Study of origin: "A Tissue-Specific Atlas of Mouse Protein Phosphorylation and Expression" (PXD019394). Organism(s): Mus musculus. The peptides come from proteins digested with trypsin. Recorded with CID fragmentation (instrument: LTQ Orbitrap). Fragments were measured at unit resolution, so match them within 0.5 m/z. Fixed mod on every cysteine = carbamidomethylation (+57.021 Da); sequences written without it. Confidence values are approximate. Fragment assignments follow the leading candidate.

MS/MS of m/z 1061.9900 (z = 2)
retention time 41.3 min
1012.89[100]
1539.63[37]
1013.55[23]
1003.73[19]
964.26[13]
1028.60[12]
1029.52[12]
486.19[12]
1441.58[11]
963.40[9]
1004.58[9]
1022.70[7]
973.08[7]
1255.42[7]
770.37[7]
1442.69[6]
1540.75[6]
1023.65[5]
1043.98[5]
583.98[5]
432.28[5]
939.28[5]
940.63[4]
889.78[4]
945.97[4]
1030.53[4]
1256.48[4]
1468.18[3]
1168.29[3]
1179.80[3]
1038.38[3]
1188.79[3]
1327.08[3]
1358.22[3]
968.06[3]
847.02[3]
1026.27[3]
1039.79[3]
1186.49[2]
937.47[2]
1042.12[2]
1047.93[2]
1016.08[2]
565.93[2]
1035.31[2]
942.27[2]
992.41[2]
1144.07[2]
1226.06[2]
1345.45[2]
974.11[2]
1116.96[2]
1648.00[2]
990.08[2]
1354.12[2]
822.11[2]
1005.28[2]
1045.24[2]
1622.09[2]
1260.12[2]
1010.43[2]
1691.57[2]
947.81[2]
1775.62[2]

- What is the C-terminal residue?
  R = arginine.

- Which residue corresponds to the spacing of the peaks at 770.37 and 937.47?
  The interval measures 167.10 and matches serine (S) with phosphorylation, residue mass 167.00.

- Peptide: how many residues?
  Its length is 19 residues.

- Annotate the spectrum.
  1012.89 precursor-H3PO4++ | 1539.63 y15 | 486.19 b4-H3PO4 | 1441.58 y15-H3PO4 | 1255.42 b11-H3PO4 | 770.37 y8 | 1540.75 y15 13C | 583.98 b4 | 432.28 y4 | 1256.48 b11-H3PO4 13C | 1186.49 b10 | 937.47 y9 | 1691.57 b15

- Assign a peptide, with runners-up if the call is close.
  MDRT[Phospho]PPPPTLS[Phospho]PAAVTVGR
Match confidence: near certain

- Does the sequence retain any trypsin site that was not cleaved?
  1 found, after R3.

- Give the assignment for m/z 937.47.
  The annotation at m/z 937.47 is y9, which stands for the last 9 residues (SPAAVTVGR), charge 1+.

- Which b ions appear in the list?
  b4, b10 and b15.

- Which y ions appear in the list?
  y4, y8, y9 and y15.